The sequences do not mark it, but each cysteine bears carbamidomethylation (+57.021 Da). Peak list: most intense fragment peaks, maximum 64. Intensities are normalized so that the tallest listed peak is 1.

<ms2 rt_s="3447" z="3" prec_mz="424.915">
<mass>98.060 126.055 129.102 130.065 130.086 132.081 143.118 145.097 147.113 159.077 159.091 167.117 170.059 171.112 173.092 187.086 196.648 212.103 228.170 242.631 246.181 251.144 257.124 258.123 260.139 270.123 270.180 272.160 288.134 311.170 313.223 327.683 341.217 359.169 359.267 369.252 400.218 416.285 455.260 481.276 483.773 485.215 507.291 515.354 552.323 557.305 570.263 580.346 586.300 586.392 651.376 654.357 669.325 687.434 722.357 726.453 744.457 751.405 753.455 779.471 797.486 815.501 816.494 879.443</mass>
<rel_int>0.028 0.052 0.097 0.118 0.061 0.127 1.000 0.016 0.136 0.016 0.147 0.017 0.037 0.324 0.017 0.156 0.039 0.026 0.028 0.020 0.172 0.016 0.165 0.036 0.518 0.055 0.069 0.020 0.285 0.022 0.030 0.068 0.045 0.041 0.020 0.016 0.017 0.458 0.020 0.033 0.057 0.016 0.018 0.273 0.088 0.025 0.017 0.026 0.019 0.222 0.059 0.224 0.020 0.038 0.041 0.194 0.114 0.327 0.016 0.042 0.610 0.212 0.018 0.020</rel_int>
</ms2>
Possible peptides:
1. AVTWAGTAVGLVK	very strong, 99%
Mods: none
Chemical formula: C59H97N15O16
Monoisotopic mass: 1271.7238 Da
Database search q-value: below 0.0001
Protein match: Nitronate monooxygenase domain-containing protein (SMACR_06122, A0A8S8ZWE9)
Position in protein: 340-352
Precursor neutral mass: 1271.723 Da
Marked peaks: 147.113 y1+ +K, 246.181 y2+ +V, 359.267 y3+ +L, 416.285 y4+ +G, 515.354 y5+ +V, 586.392 y6+ +A, 687.434 y7+ +T, 744.457 y8+ +G, 815.501 y9+ +A, 171.112 b2+ +AV, 272.160 b3+ +T, 586.300 b6+ +WAG, 129.102 y1-H2O+, 130.086 y1-NH3+, 228.170 y2-H2O+, 726.453 y8-H2O+, 797.486 y9-H2O+, 143.118 a2+, 145.097 internal TA-CO, 159.077 internal GT, 173.092 internal TA, 258.123 internal WA, 260.139 internal TW-CO, 270.123 internal TW-H2O, 270.180 internal VGL, 288.134 internal TW, 341.217 internal AVGL, 359.169 internal TWA, 369.252 internal VGLV, 159.091 imm(W)

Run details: The sample was taken from Sordaria macrospora. Sample conditions: strain: R19027 (wild type); genotype: wild type; genome: PRJNA391581; material: mycelium; time: 7 days; medium: BMM liquid medium; method: trypsin digestion, pH 8. The protease here was trypsin.